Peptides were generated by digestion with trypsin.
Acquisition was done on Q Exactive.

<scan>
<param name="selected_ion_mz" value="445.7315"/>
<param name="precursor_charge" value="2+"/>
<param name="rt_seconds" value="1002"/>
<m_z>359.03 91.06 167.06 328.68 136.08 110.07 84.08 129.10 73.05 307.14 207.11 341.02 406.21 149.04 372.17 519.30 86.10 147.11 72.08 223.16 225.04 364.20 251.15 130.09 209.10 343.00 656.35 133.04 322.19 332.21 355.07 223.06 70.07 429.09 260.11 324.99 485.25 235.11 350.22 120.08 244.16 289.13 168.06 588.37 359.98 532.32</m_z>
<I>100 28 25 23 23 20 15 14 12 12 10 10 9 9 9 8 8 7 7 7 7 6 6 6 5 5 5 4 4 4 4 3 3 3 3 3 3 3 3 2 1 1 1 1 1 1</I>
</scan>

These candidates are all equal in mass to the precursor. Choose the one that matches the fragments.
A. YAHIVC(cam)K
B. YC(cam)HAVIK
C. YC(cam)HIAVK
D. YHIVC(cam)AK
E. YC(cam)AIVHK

Chosen: A (YAHIVC(cam)K).

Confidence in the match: confident, 99%
Ion assignments: {"y5++": 328.68, "imm(Y)": 136.08, "imm(H)": 110.07, "imm(K-NH3)": 84.08, "y1-H2O": 129.10, "y2": 307.14, "a2": 207.11, "y3": 406.21, "b3": 372.17, "y4": 519.30, "imm(L/I)": 86.10, "y1": 147.11, "imm(V)": 72.08, "y6++": 364.20, "y1-NH3": 130.09, "y5": 656.35, "imm(C(cam))": 133.04, "internal AHI": 322.19, "b4": 485.25, "b2": 235.11, "internal HIV": 350.22, "y2-H2O": 289.13}